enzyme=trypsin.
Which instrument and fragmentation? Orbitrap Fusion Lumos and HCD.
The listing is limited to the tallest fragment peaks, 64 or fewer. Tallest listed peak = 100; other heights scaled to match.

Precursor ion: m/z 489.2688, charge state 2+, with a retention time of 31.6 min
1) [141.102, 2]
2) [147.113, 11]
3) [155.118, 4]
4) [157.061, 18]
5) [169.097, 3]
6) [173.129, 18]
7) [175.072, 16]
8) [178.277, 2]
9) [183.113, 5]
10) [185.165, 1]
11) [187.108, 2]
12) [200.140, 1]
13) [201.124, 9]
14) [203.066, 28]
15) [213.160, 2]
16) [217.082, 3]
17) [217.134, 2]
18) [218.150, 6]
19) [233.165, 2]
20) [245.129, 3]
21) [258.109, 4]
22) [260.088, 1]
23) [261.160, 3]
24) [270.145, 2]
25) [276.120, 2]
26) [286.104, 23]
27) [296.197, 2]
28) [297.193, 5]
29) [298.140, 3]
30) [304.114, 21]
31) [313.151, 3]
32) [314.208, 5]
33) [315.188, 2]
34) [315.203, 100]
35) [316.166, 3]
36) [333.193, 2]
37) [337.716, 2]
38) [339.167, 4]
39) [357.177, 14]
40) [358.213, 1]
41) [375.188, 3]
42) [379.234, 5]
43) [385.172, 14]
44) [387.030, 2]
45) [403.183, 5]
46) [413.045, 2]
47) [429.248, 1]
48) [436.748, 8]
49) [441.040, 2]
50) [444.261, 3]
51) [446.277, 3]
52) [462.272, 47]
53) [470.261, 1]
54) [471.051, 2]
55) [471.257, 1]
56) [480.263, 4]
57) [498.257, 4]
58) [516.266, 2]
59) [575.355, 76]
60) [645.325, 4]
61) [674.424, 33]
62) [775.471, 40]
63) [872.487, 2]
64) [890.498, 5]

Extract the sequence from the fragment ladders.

A neutral mass of 976.523 Da follows from the precursor at m/z 489.2688 with charge 2+.

The y series goes from the C-terminus, and its starting value is water plus a proton (19.018):
y1 147.113: +128.095 = K
y2 218.150: +71.037 = A
y3 315.203: +97.053 = P
y4 462.272: +147.069 = F
y5 575.355: +113.083 = L/I
y6 674.424: +99.069 = V
y7 775.471: +101.047 = T
y8 890.498: +115.027 = D
End of the y ladder to MH+: 87.03 = S

The b ions, taken from the N-terminus, build up from a proton (1.007):
b2 203.066: +202.059 = maybe A + M, or D + S; order not shown
b3 304.114: +101.048 = T
b4 403.183: +99.069 = V
b5 516.266: +113.083 = L/I

We match the spectrum to SDTVLFPAK, calculated mass 976.523 Da. The ladders do not distinguish L from I.

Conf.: 99%
Fragment annotation: internal PA-28 141.102; y1 147.113; internal PA 169.097; a2 175.072; internal VL-28 185.165; y2-18 200.140; y2-17 201.124; b2 203.066; internal VL 213.160; internal DT 217.082; internal FP-28 217.134; y2 218.150; internal LF-28 233.165; internal FP 245.129; internal LF 261.160; a3 276.120; b3-18 286.104; internal TVL-18 296.197; y3-18 297.193; b3 304.114; internal TVL 314.208; y3 315.203; internal FPA 316.166; y6^2 337.716; internal LFP 358.213; a4 375.188; y7-18^2 379.234; b4-18 385.172; b4 403.183; internal LFPA 429.248; y8-18^2 436.748; y4-18 444.261; y4 462.272; parent-18^2 480.263; b5-18 498.257; b5 516.266; y5 575.355; b6-18 645.325; y6 674.424; y7 775.471; y8-18 872.487; y8 890.498